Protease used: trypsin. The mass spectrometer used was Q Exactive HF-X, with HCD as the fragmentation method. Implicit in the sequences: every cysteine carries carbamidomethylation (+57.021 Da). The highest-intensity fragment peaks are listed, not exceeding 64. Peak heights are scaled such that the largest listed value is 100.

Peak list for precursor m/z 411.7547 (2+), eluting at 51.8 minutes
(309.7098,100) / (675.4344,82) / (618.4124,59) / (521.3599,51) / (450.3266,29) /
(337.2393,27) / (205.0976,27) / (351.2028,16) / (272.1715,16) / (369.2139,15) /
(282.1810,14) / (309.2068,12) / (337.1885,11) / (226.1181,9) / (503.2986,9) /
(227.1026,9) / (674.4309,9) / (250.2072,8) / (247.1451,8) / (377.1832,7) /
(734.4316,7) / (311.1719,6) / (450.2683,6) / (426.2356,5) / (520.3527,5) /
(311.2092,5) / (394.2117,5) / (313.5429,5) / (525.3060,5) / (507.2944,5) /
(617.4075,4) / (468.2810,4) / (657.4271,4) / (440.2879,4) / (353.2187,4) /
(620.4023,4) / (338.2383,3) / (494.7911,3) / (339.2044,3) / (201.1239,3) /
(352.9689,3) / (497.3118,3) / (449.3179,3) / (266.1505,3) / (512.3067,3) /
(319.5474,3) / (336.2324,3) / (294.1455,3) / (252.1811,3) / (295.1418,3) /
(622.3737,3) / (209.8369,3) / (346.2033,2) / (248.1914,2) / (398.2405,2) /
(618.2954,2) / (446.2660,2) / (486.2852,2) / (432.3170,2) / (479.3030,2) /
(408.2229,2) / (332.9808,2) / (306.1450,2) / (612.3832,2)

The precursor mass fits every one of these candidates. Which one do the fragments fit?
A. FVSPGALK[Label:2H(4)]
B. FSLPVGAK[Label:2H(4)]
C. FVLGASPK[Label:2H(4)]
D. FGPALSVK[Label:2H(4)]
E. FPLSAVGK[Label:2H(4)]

FGPALSVK[Label:2H(4)], listed as D. Matched ions (b and y): 2 for A, 1 for B, 3 for C, 8 for D and 1 for E.

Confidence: very high, 99%
Marked peaks:
- y2+, 250.2072
- y3+, 337.2393
- y4+, 450.3266
- y5+, 521.3599
- y6+, 618.4124
- y6++, 309.7098
- y7+, 675.4344
- b2+, 205.0976
- y4-H2O+, 432.3170
- y5-H2O++, 252.1811
- y7-H2O+, 657.4271
- internal LS, 201.1239
- internal GPA, 226.1181
- internal PAL, 282.1810
- internal GPAL, 339.2044
- internal PALS, 369.2139
- internal PALSV, 468.2810